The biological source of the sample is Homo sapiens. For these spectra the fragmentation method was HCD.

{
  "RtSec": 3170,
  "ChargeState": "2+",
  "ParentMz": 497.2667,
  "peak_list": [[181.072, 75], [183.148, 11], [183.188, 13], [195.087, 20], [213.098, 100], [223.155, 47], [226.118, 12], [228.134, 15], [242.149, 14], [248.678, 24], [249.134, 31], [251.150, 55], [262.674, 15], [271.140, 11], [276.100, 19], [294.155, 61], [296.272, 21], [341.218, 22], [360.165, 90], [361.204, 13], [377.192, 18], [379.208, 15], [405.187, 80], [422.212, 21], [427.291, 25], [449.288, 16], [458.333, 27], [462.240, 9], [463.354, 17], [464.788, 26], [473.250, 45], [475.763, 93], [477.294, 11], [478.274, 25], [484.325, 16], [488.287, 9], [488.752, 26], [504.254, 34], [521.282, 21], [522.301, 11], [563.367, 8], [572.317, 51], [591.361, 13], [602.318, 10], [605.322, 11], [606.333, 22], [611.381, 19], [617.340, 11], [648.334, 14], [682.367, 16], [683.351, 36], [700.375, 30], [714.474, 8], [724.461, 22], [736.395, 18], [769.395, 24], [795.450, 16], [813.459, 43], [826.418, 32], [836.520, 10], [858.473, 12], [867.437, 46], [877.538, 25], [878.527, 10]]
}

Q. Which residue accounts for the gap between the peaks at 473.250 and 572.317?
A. Gap 99.067: valine (V), residue mass 99.068.

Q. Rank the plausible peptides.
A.
1. [Carbamyl]-HLQVIFGH	0.99

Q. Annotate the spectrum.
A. y2 +GH at 213.098, y3 +F at 360.165, y4 +I at 473.250, y5 +V at 572.317, y6 +Q at 700.375, y7 +L at 813.459, b1 +[Carbamyl]-H at 181.072, b2 +L at 294.155, b3 +Q at 422.212, b4 +V at 521.282, y2-18 at 195.087, y6-17 at 683.351, b3-17 at 405.187, b4-17 at 504.254, b5-17 at 617.340, precursor-17(2+) at 488.752, internal-QV at 228.134, internal-LQ at 242.149, internal-LQV at 341.218, internal-QVIF at 488.287

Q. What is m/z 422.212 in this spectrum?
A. The peak at m/z 422.212 comes from b3, that is, the first 3 residues (HLQ), charge 1+.

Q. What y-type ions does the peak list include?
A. y2, y3, y4, y5, y6 and y7.